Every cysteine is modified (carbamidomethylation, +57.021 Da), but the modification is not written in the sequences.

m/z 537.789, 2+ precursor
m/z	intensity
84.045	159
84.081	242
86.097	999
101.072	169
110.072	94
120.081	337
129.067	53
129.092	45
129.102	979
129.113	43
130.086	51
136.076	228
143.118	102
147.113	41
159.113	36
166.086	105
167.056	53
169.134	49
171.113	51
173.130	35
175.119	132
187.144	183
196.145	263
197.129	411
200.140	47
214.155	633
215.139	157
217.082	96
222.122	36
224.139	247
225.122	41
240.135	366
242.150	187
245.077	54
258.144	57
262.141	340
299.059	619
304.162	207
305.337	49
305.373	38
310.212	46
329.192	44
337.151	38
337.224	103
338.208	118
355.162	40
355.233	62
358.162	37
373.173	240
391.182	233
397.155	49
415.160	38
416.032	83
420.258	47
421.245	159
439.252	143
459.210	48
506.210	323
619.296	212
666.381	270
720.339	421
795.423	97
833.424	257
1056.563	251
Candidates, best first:
  QLLTLDEKD (confident)
Mods: none; Elemental formula: C46H79N11O18; Monoisotopic mass: 1073.5605 Da; Backbone bonds with an ion: 6 of 8; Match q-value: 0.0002; Protein: Uncharacterized protein (BJF96_g8704, A0A2J8BT39); Species: Verticillium dahliae; Measured neutral mass: 1073.563 Da
Peaks accounted for: 262.141 y2 | 391.182 y3 | 506.210 y4 | 619.296 y5 | 720.339 y6 | 833.424 y7 | 242.150 b2 | 355.233 b3 | 373.173 y3-H2O | 224.139 b2-H2O | 225.122 b2-NH3 | 337.224 b3-H2O | 338.208 b3-NH3 | 439.252 b4-NH3 | 666.381 b6-H2O | 795.423 b7-H2O | 101.072 a1 | 214.155 a2 | 187.144 int. LT-CO | 197.129 int. LT-H2O | 215.139 int. LT | 217.082 int. DE-CO | 240.135 int. EK-H2O | 245.077 int. DE | 258.144 int. EK | 358.162 int. LDE | 459.210 int. TLDE | 84.045 imm(E-H2O) | 84.081 imm(K-NH3) | 86.097 imm(L/I)

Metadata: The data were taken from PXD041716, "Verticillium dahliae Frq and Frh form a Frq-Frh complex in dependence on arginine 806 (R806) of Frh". The biological material was derived from Verticillium dahliae JR2. Proteolysis was carried out with trypsin. These spectra were measured on Q Exactive HF. Charge deconvolution was applied to those fragments whose charge was readable.